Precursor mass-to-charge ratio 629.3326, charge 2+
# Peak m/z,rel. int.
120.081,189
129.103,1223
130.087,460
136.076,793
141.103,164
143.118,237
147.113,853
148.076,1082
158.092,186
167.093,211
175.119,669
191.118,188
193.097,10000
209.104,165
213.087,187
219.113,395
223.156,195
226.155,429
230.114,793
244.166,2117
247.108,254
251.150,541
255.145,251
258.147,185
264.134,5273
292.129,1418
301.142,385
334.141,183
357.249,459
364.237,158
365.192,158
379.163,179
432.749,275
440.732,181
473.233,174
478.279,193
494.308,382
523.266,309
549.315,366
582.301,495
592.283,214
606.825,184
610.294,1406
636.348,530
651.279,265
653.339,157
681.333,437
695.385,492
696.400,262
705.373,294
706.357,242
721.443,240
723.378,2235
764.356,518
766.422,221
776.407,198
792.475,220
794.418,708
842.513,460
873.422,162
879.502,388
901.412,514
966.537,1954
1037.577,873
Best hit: [Carbamidomethyl]-YASSANLHLPK, probability 90%
Elemental formula: C56H88N16O17; Monoisotopic mass: 1256.6513 Da; Precursor mass error: -0.5 ppm; Bonds covered: 10 of 10; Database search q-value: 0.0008; Species: Bos taurus; Neutral mass: 1256.651 Da
Peak annotations: 147.113 (y1), 244.166 (y2), 357.249 (y3), 494.308 (y4), 721.443 (y6), 792.475 (y7), 879.502 (y8), 966.537 (y9), 1037.577 (y10), 292.129 (b2), 379.163 (b3), 651.279 (b6), 764.356 (b7), 901.412 (b8), 129.103 (y1-H2O), 130.087 (y1-NH3), 226.155 (y2-H2O), 193.097 (a1), 264.134 (a2), 873.422 (a8), 223.156 (internal-LH-CO), 251.150 (internal-LH), 364.237 (internal-LHL), 365.192 (internal-NLH), 478.279 (internal-NLHL), 136.076 (imm(Y))

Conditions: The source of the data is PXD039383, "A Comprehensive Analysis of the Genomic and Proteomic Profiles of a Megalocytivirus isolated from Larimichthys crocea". The biological material was derived from Megalocytivirus sp. Experimental condition: strain: FD201807; material: supernatant of virus-infected cells; genome: OQ475017. Cleavage enzyme: trypsin. The spectra come from Q Exactive HF, and fragmentation was by HCD.